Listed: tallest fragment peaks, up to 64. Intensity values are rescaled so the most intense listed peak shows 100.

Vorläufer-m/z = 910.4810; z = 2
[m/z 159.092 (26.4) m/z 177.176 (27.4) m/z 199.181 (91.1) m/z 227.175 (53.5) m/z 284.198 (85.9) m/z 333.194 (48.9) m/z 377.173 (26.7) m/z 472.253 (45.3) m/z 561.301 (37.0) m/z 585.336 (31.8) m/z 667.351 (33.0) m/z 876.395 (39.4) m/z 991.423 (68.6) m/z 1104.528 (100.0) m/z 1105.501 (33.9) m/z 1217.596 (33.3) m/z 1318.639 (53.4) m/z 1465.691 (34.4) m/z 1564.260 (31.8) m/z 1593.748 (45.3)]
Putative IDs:
1) ILGAFTLIDEGELDWK (confident)
Modified residues: none | Precursor neutral mass: 1818.947 Da | Order taken from the database: E10-E12, L13-D14, W15-K16
What each peak is: y2 (333.194); y4 (561.301); y7 (876.395); y8 (991.423); y9 (1104.528); y10 (1217.596); y11 (1318.639); y12 (1465.691); y14 (1593.748); b2 (227.175); b3 (284.198); b6-H2O (585.336); a2 (199.181); imm W (159.092)

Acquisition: Experimental condition: organism: Plasmodium falciparum; strain: NF54; extract: streptavidin pull-down of biotinylated proteins; method: nanoLC-MS/MS Orbitrap Exploris 480 DDA positive mode. Digestion: trypsin. The technique used to fragment the peptides was HCD.